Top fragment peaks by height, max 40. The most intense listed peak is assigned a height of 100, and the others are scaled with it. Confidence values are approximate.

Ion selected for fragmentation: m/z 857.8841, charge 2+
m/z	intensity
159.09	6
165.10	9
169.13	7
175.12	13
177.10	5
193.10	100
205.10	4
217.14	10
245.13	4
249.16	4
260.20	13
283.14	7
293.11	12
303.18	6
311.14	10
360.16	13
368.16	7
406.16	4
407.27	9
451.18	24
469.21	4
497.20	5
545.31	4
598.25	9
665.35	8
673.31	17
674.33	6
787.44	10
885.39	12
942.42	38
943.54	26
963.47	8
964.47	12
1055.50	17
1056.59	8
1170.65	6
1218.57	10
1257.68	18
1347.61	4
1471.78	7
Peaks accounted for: y1 +R 175.12, y5 673.31, y7 +PD 885.39, y8 +G 942.42, y9 +I 1055.50, y10 +Y 1218.57, y11 +E 1347.61, b2 +GF 205.10, b3 +Y 368.16, b4 +E 497.20, a2 177.10, a4 469.21
Candidate peptides: {"GFYEYIGPDGFMYR": "firm, 99%"}
Molecular formula: C82H107N17O22S | Mass error: +2.3 ppm | Matched intensity: 27% | Bond coverage: 8 of 13 | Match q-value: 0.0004 | Precursor neutral mass: 1713.754 Da

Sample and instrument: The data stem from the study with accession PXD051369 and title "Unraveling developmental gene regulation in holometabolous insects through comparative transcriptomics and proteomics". Origin (species): Bombyx mori. Experimental condition: material: whole animal; time: pupa, day 3 post-pupation; stage: pupa. The sample was digested using trypsin. Run on Orbitrap Exploris 480, fragmented with HCD.